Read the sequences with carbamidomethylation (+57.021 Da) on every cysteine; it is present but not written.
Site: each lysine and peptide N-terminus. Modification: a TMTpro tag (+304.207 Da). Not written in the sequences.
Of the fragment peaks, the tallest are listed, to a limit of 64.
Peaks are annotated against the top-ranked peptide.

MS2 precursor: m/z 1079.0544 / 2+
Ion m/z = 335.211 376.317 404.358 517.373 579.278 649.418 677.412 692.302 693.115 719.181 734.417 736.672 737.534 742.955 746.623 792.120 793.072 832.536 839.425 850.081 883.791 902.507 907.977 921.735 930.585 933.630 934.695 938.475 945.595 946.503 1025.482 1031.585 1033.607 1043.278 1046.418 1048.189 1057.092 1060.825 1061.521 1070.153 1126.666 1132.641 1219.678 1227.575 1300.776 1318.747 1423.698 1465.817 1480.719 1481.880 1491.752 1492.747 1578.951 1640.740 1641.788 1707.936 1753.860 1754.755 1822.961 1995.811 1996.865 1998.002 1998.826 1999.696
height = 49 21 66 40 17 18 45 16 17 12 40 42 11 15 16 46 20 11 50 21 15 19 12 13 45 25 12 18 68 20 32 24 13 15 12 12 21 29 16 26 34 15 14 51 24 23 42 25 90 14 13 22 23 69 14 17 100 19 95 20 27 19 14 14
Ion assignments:
  692.302 y5
  938.475 y7
  1025.482 y8
  1227.575 y10
  1423.698 y12
  1480.719 y13
  1640.740 y14
  1753.860 y15
  517.373 b2
  677.412 b3
  734.417 b4
  1031.585 b7
  1132.641 b8
  1219.678 b9
  1318.747 b10
  1465.817 b11
  1707.936 b13
  1822.961 b14
  649.418 a3
Best candidate: VLCGPVTTSVFLEDCR
ID confidence: 0.99
Alternative assignments: none in contention
Modified residues: only the fixed ones
Molecular formula: C87[13C]7H154N22[15N]2O29S2
Mass error: +0.6 ppm
Intensity explained: 43%
Cleavages seen: 12 of 15
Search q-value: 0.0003
Protein match: Tubulin-specific chaperone C (Tbcc, M0R7S2)
Organism: Rattus norvegicus
Measured neutral mass: 2156.094 Da
Residues the ladder does not order: P5-V6, L12-E13, C15-R16

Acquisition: The biological source of the sample is Rattus norvegicus. Proteome and phosphoproteome of rat supraoptic nucleus (neuronal cell bodies) and neurointermediate lobe (axonal terminals) were compared between control rats and rats water-deprived for 48 hours. Samples were TMTpro 16-plex labelled, pooled and fractionated by high pH reversed-phase chromatography before LC-MS/MS. Tissue lysed, trypsin digested, TMTpro 16-plex labelled and pooled; high pH reversed-phase fractionation (20 fractions) or TiO2/FeNTA phosphopeptide enrichment; nano-LC Orbitrap Fusion Lumos, SPS-MS3. Recorded for this sample: strain: Sprague Dawley; material: supraoptic nucleus (neuronal cell bodies); group: treatments mixed within TMT plex: control and 48 h water deprivation; fraction: 13. The enzyme used for digestion was trypsin. Note that the data were acquired on Orbitrap Fusion Lumos with CID fragmentation.